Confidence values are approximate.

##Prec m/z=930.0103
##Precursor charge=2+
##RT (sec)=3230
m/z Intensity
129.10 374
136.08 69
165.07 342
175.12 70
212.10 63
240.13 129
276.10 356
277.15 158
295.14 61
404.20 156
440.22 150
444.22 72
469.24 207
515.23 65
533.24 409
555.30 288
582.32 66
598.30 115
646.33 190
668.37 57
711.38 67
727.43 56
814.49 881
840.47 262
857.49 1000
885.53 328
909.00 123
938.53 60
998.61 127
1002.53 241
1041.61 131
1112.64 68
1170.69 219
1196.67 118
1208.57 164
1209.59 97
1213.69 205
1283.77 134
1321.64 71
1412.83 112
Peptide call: M(+15.99)QKEITALAPPTMK(+43.01)IK
ID confidence: very low
Observed mass: 1858.006 Da
Matched peaks:
m/z 129.10: y1-H2O
m/z 212.10: b2-CH4SO
m/z 276.10: b2
m/z 404.20: b3
m/z 469.24: b4-CH4SO
m/z 515.23: b4-H2O
m/z 533.24: b4
m/z 582.32: b5-CH4SO
m/z 598.30: int(PPTMK(+43.01))
m/z 646.33: b5
m/z 711.38: int(PPTMK(+43.01)I)
m/z 840.47: y7-NH3
m/z 857.49: y7
m/z 938.53: b9-CH4SO
m/z 1002.53: b9
m/z 1041.61: y9
m/z 1112.64: y10
m/z 1196.67: y11-NH3
m/z 1213.69: y11

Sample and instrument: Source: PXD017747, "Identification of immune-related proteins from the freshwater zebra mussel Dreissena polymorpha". Species sampled: Dreissena polymorpha. For digestion, trypsin was used. Note that the instrument was Q Exactive HF.